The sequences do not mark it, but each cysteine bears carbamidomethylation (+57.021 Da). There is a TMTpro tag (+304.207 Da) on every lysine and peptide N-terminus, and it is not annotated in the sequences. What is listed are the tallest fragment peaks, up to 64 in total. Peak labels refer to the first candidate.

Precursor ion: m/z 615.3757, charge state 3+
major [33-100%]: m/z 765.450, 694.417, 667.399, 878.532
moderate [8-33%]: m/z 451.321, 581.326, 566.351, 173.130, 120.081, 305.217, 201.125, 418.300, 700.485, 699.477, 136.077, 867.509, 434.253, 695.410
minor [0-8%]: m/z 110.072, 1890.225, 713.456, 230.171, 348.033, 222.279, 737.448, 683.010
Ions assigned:
  451.321 y(1) +K
  566.351 y(2) +D
  667.399 y(3) +T
  867.509 y(5) +TV
  434.253 b(1) +E
  581.326 b(2) +F
  694.417 b(3) +L
  765.450 b(4) +A
  878.532 b(5) +L
  173.130 int. VT-28
  201.125 int. VT
  120.081 Imm-F
  305.217 whole tag
Ranked matches:
#1 EFLALVTVTDK (prob. 0.99)
Mods: only the fixed ones | Chemical formula: C73[13C]14H144N14[15N]4O24 | Mass error: +5.5 ppm | Share of listed intensity explained: 80% | Bond coverage: 9 of 10 | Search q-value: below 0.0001 | Species: Mus musculus | Stretches of unproven order: T7-V8

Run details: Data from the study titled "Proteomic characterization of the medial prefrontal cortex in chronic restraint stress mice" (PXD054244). The sample is from Mus musculus. Conditions of this sample: material: medial prefrontal cortex. Digest: trypsin. Measurements were performed with Orbitrap Fusion Lumos as the instrument.